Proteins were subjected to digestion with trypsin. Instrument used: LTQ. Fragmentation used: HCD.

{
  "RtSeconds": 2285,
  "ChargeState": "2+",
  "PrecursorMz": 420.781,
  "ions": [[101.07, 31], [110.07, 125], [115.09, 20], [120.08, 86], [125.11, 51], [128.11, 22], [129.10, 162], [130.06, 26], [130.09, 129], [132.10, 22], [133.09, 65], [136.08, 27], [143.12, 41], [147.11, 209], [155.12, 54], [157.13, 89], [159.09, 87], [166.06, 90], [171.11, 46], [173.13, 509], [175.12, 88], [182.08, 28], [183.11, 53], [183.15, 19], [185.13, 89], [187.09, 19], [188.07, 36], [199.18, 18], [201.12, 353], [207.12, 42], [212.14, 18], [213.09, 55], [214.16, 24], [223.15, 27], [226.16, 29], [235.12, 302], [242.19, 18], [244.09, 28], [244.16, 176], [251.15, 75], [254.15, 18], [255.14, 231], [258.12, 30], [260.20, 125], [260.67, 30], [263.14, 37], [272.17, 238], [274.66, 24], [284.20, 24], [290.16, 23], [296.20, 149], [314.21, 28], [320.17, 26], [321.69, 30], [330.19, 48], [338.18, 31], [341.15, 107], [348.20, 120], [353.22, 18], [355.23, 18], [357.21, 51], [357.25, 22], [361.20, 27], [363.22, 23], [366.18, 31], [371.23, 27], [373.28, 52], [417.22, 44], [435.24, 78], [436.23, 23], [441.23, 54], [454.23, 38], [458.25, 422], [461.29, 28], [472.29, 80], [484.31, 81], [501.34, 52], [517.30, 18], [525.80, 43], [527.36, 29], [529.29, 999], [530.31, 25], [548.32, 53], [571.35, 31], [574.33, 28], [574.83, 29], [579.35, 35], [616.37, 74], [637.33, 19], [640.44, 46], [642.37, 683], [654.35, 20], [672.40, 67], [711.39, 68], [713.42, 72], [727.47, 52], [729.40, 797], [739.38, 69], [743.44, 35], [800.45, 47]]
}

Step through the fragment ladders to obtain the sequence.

In neutral form, the 2+ precursor at m/z 420.781 has a mass of 839.547 Da.

y-ion series, C-terminus onward, starting at 19.018 (water plus a proton):
y1 147.11: +128.09 = K
y2 244.16: +97.05 = P
y3 357.25: +113.09 = L/I
y5 527.36: +170.11 = a gap that may be A + V, or G + L/I (this step gives no order)
y6 640.44: +113.08 = L/I
y7 727.47: +87.03 = S
Delta (MH+ - last y): 113.08 = L/I

With a proton (1.007) as the starting point, the b ladder from the N-terminus reads:
b2 201.12: +200.11 = a gap that may be L/I + S, or T + V (this step gives no order)
b3 314.21: +113.09 = L/I
b4 371.23: +57.02 = G
b5 484.31: +113.08 = L/I
Delta mass, final b ion to full peptide (MH+ minus water): 338.23 = a gap (residues unknown)

LSLGIIPK, calculated mass 839.548 Da, is the peptide that was matched. The ladders do not distinguish L from I.

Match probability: 99%
Fragment ions:
y1-H2O: 129.10
y1-NH3: 130.09
y1: 147.11
a2: 173.13
b2-H2O: 183.11
b2: 201.12
y2-H2O: 226.16
y2: 244.16
int(LGI): 284.20
b3-H2O: 296.20
b3: 314.21
b4-H2O: 353.22
y7-H2O++: 355.23
y3: 357.25
b4: 371.23
b5: 484.31
y5: 527.36
y6: 640.44
y7: 727.47
Looks chimeric with: LPHLSPDQILK [z=3] - y2 260.20, b3 348.20, y3 373.28, b4 461.29, y4 501.34, b5 548.32, y5 616.37, y6 713.42, y7 800.45